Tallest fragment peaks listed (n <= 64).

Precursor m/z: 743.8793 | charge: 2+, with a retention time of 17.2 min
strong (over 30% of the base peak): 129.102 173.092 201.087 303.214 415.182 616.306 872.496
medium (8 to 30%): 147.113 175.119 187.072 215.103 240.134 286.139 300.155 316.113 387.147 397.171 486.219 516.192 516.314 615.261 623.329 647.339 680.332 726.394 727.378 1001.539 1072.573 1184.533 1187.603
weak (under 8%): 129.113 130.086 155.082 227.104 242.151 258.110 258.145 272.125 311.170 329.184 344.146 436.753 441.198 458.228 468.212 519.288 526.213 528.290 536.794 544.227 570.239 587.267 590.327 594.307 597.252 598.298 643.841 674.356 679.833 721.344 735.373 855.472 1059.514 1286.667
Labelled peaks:
129.10,y1-H2O
129.11,immonium R
130.09,y1-NH3
147.11,y1
155.08,internal-PG
173.09,a2
187.07,internal-DA
201.09,b2
215.10,internal-VD
240.13,internal-EK-H2O
258.15,internal-EK
286.14,internal-VDA
300.16,b3
303.21,y2
311.17,internal-AEK-H2O
316.11,internal-DAE
329.18,internal-AEK
344.15,internal-EVD
397.17,b4-H2O
415.18,b4
436.75,y8²⁺
458.23,a5
468.21,b5-H2O
486.22,b5
519.29,y4
536.79,y10²⁺
587.27,a6
590.33,y5
594.31,y11²⁺
597.25,b6-H2O
598.30,internal-PGATDR
615.26,b6
643.84,y12²⁺
647.34,y6
726.39,y7-H2O
727.38,y7-NH3
735.37,parent-NH3²⁺
855.47,y8-NH3
872.50,y8
1001.54,y9
1072.57,y10
1184.53,b12
1187.60,y11
1286.67,y12
Matches:
1) AEVDAEKPGATDRK [99%]
Modifications: none; Theoretical neutral mass: 1485.7423 Da; Intensity explained: 79%; Protein: Rho guanine nucleotide exchange factor 1 (ARHGEF1, Q92888); Protein positions: 289-302; Order taken from the database: A1-E2, K7-P8, T11-D12

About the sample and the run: Organism: Homo sapiens. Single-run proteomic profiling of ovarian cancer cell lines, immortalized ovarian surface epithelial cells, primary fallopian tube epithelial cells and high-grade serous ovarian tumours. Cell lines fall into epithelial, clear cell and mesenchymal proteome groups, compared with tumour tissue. Sample conditions: material: cell line; strain: OVKATE. Enzymatic digestion was performed using trypsin. The fragmentation method was HCD.